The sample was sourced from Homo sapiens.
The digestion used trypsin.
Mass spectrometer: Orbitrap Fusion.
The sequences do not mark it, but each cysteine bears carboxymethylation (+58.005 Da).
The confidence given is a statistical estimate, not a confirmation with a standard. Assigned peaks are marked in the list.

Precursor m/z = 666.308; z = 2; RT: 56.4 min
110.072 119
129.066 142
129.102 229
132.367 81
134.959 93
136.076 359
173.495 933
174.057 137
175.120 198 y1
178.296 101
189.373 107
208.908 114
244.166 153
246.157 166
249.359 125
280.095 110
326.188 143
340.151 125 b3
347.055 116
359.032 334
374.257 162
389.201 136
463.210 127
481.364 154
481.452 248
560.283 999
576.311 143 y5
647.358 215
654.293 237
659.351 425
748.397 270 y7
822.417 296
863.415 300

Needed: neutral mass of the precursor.
Subtract 1.00728 from the m/z and multiply the result by 2: 1330.601 Da.

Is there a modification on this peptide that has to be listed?
Yes, the following: cyclisation to pyroglutamate on the N-terminus.

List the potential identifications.
(-17.03)-QDIEDTASDAKR
Probability: 0.99

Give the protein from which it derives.
DNA-binding protein RFX5 (RFX5, P48382), residues 453 to 464.

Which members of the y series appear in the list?
y1, y5 and y7.